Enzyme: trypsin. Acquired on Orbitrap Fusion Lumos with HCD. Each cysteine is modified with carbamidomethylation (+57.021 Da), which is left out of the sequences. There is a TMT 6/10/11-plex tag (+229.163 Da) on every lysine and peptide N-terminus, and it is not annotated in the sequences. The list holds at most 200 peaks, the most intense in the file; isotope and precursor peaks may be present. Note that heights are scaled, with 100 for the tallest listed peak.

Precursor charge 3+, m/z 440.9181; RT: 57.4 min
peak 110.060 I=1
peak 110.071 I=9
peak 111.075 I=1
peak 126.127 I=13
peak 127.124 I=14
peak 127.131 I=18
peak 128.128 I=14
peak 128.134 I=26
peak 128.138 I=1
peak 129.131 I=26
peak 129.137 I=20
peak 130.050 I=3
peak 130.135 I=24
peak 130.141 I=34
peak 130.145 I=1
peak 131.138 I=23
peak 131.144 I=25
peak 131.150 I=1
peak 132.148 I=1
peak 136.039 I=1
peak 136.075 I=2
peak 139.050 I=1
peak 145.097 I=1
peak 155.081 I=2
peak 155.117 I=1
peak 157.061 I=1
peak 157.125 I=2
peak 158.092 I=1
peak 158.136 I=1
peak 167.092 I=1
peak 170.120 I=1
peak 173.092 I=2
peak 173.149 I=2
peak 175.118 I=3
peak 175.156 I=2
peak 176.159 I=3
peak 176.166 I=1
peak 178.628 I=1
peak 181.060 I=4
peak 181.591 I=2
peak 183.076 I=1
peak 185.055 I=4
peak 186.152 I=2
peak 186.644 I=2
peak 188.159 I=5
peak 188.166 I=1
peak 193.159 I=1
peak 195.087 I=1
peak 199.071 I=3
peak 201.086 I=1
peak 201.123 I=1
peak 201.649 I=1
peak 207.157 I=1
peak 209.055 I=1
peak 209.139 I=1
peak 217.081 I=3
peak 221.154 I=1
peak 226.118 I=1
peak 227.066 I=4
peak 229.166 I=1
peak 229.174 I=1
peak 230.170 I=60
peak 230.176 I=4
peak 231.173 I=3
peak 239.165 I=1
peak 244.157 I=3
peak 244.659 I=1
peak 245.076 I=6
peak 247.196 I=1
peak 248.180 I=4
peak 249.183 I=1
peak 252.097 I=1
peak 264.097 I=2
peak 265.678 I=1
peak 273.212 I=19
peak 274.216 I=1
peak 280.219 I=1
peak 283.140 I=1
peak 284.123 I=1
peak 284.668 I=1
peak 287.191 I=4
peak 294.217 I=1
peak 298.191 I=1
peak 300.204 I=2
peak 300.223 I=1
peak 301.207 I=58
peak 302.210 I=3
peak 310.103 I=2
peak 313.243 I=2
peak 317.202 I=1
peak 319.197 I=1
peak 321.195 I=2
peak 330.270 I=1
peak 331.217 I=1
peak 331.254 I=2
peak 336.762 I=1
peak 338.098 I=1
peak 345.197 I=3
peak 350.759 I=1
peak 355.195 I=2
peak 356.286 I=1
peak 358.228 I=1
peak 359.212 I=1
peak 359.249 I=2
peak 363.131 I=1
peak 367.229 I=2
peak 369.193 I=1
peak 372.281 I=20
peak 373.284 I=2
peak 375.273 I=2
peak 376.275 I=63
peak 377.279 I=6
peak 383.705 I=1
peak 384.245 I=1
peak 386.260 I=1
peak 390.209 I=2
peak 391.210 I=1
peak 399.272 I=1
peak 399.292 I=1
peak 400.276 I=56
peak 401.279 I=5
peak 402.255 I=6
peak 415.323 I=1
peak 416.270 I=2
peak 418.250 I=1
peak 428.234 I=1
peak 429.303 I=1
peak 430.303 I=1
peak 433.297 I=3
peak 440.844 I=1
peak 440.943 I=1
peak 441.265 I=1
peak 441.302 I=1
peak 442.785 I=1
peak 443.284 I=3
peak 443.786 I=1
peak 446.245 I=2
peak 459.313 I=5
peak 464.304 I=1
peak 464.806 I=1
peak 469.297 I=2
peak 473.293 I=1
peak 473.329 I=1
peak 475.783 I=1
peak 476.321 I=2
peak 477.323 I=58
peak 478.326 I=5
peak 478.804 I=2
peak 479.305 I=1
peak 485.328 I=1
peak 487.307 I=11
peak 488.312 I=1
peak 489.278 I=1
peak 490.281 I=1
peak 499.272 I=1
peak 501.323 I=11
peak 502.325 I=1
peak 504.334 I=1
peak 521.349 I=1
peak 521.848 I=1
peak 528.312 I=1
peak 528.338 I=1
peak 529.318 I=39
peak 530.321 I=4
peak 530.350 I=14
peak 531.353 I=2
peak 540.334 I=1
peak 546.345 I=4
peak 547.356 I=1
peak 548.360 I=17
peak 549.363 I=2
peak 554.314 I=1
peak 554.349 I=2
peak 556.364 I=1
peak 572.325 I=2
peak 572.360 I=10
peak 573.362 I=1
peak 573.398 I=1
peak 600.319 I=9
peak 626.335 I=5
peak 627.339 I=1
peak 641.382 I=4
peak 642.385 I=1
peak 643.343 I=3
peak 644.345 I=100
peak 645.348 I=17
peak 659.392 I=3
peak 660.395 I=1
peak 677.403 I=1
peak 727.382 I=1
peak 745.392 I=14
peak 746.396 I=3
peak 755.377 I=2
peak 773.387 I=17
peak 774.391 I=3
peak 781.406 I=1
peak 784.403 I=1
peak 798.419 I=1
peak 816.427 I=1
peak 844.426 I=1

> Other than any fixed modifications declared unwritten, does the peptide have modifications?
No, nothing to report.

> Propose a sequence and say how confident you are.
AVEDEATK
How sure: 0.99

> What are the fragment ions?
376.275 -> y1 | 477.323 -> y2 | 239.165 -> y2(2+) | 548.360 -> y3 | 677.403 -> y4 | 301.207 -> b1 | 400.276 -> b2 | 529.318 -> b3 | 644.345 -> b4 | 773.387 -> b5 | 844.426 -> b6 | 359.249 -> y1-17 | 459.313 -> y2-18 | 530.350 -> y3-18 | 265.678 -> y3-18(2+) | 659.392 -> y4-18 | 626.335 -> b4-18 | 755.377 -> b5-18 | 273.212 -> a1 | 372.281 -> a2 | 501.323 -> a3 | 745.392 -> a5 | 816.427 -> a6 | 145.097 -> AT-28 internal | 155.081 -> AT-18 internal | 173.092 -> AT internal | 183.076 -> EA-18 internal | 201.086 -> EA internal | 217.081 -> ED-28 internal | 227.066 -> ED-18 internal | 245.076 -> ED internal | 230.170 -> whole tag | 126.127 -> reporter | 127.124 -> reporter | 127.131 -> reporter | 128.128 -> reporter | 128.134 -> reporter | 128.138 -> reporter | 129.131 -> reporter | 129.137 -> reporter | 130.135 -> reporter | 130.141 -> reporter | 130.145 -> reporter | 131.138 -> reporter | 131.144 -> reporter | 131.150 -> reporter | 132.148 -> reporter M+1 | 231.173 -> whole tag M+1 | 274.216 -> a1 M+1 | 302.210 -> b1 M+1 | 373.284 -> a2 M+1 | 377.279 -> y1 M+1 | 401.279 -> b2 M+1 | 478.326 -> y2 M+1 | 502.325 -> a3 M+1 | 530.321 -> b3 M+1 | 531.353 -> y3-18 M+1 | 549.363 -> y3 M+1 | 627.339 -> b4-18 M+1 | 645.348 -> b4 M+1 | 660.395 -> y4-18 M+1 | 746.396 -> a5 M+1 | 774.391 -> b5 M+1

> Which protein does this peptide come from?
Talin 1 (TLN1, A0A8D0MJU2), residues 2201 to 2208 (other genes whose proteins hold it: 6).

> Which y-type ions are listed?
y1, y2, y3 and y4.

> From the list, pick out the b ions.
b1, b2, b3, b4, b5 and b6.

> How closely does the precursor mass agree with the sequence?
Calculated m/z 440.9186 implies an error of -1.0 ppm.